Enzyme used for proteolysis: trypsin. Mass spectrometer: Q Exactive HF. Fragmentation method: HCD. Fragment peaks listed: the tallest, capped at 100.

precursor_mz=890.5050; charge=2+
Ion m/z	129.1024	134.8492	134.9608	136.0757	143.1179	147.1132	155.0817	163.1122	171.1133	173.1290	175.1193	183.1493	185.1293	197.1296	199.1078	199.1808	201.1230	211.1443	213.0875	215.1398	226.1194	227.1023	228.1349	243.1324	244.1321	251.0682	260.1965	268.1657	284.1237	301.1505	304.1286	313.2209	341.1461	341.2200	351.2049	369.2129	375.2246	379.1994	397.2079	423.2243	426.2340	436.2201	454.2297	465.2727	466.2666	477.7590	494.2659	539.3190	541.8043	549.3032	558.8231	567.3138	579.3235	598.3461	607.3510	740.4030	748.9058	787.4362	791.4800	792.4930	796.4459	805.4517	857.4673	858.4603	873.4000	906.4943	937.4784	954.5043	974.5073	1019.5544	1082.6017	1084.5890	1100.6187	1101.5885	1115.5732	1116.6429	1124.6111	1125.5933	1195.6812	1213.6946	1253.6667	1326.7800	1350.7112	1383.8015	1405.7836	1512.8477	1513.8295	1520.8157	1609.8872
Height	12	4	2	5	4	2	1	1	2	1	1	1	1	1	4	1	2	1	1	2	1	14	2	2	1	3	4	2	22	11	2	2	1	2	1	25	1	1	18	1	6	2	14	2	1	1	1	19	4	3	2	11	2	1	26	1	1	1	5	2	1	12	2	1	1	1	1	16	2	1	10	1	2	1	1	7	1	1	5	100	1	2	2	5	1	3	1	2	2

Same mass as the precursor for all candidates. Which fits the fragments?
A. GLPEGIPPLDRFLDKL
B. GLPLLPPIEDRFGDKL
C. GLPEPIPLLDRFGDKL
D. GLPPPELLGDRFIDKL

Final answer: A, GLPEGIPPLDRFLDKL.

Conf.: 99%
Matched peaks:
y2 260.1965
y3 375.2246
y6 791.4800
y9 1116.6429
y9++ 558.8231
y10 1213.6946
y10++ 607.3510
y11 1326.7800
y12 1383.8015
y13 1512.8477
y14 1609.8872
y14++ 805.4517
b2 171.1133
b3 268.1657
b4 397.2079
b5 454.2297
b6 567.3138
b13 1405.7836
b14 1520.8157
y10-H2O 1195.6812
y10-H2O++ 598.3461
y14-H2O++ 796.4459
b4-H2O 379.1994
b5-H2O 436.2201
b6-H2O 549.3032
a2 143.1179
a4 369.2129
a5 426.2340
a6 539.3190
internal-LP-CO 183.1493
internal-PE-CO 199.1078
internal-LP 211.1443
internal-PE 227.1023
internal-PEG 284.1237
internal-PPLD 423.2243
internal-PPLDR 579.3235